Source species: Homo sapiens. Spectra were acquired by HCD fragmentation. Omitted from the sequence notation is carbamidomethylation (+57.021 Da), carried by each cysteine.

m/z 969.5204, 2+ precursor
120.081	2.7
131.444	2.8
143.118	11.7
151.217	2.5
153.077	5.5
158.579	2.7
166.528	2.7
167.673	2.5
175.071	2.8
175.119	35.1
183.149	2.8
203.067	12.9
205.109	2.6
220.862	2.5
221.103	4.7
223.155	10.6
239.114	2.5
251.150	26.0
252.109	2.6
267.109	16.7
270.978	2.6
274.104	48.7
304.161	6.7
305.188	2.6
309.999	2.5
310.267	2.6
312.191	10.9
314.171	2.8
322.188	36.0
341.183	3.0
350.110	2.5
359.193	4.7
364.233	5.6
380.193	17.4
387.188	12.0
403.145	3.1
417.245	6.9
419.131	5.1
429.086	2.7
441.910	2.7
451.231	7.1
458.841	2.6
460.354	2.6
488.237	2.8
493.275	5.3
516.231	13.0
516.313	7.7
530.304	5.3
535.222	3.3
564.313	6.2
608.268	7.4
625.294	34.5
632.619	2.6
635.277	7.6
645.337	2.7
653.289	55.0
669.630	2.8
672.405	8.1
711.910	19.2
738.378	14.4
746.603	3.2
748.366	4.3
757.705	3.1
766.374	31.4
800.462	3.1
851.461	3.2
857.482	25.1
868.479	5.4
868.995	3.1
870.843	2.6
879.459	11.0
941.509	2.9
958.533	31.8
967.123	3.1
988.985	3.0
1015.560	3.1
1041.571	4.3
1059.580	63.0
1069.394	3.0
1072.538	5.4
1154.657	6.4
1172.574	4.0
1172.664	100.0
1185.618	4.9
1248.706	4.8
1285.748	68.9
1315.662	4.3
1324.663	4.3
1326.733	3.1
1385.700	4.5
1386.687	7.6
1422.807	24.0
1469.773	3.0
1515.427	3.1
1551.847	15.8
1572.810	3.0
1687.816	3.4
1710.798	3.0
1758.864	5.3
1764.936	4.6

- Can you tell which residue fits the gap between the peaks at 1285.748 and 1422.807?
  gap=137.059; residue=histidine (H); residue mass=137.059

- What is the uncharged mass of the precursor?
  1937.026 Da = 2 × (m/z − 1.00728).

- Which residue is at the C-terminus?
  R = arginine.

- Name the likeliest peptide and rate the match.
  SDALEHLLTTGQGVVLER
Probability correct: 99%
Lower-ranked matches: none found

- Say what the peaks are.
  a2 at 175.071, y1 at 175.119, b2 at 203.067, int(HL-CO) at 223.155, int(EH-CO) at 239.114, int(HL) at 251.150, int(EH) at 267.109, b3 at 274.104, y2 at 304.161, int(ALE) at 314.171, a4 at 359.193, int(HLL) at 364.233, int(LEH) at 380.193, b4 at 387.188, y3 at 417.245, int(ALEH) at 451.231, a5 at 488.237, int(LEHL) at 493.275, b5 at 516.231, y4 at 516.313, a6 at 625.294, b6-H2O at 635.277, b6 at 653.289, y6 at 672.405, y13++ at 711.910, a7 at 738.378, b7-H2O at 748.366, b7 at 766.374, y7 at 800.462, a8 at 851.461, y8 at 857.482, b8 at 879.459, y9-NH3 at 941.509, y9 at 958.533, y10-H2O at 1041.571, y10 at 1059.580, y11-H2O at 1154.657, y11 at 1172.664, y12 at 1285.748, y13 at 1422.807, y14 at 1551.847

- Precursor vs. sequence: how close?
  Computed m/z 969.5182, giving +2.3 ppm error.

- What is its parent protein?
  NADH dehydrogenase [ubiquinone] 1 alpha subcomplex subunit 10, mitochondrial (NDUFA10, O95299), residues 144 to 161.

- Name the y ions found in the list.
  y1, y2, y3, y4, y6, y7, y8, y9, y10, y11, y12, y13 and y14.

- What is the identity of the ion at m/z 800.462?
  m/z 800.462 is due to y7, that is, the last 7 residues (QGVVLER), charge 1+.